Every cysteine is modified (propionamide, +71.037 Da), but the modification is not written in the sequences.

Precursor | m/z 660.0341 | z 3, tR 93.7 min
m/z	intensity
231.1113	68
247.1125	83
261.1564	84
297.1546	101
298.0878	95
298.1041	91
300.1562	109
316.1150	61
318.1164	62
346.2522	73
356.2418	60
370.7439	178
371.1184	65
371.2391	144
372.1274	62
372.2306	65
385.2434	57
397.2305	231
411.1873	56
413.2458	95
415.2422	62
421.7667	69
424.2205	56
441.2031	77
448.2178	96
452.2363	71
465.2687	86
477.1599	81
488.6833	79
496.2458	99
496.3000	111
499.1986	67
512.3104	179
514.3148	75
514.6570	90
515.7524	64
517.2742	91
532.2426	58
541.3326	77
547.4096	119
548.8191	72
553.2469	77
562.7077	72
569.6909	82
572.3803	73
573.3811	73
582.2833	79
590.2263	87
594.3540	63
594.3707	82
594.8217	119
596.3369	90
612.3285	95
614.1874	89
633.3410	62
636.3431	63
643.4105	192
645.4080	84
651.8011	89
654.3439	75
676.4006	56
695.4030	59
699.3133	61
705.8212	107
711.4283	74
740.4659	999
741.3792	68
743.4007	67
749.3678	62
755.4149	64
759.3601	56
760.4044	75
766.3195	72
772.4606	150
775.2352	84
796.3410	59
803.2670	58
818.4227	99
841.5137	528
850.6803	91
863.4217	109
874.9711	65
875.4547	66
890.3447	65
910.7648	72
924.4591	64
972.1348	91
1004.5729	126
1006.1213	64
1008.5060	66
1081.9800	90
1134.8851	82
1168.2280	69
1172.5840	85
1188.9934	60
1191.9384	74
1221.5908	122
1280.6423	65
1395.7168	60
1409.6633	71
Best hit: VILGEIFSDYTPAQVVVK - 0.90
Modified residues: none; Elemental formula: C93H148N20O27; Theoretical neutral mass: 1977.0823 Da; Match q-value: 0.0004; Species: Homo sapiens; Observed mass: 1977.080 Da; Residues the ladder does not order: V1-E5, I6-F7, S8-D9, Q14-K18
Matched peaks: 572.38 [y5]; 643.41 [y6]; 740.47 [y7]; 370.74 [y7(2+)]; 841.51 [y8]; 1004.57 [y9]; 512.31 [b5]; 772.46 [b7]; 594.82 [y11-H2O(2+)]; 818.42 [y15-NH3(2+)]; 874.97 [y16-NH3(2+)]; 297.15 [int PAQ]; 300.16 [int LGE]

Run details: The sample material stems from Homo sapiens. Recorded for this sample: material: cerebral cortex; clinical group: chronic traumatic encephalopathy; extract: sarkosyl-insoluble fraction. Digestion of the proteins employed trypsin. Note that the instrument was timsTOF Pro.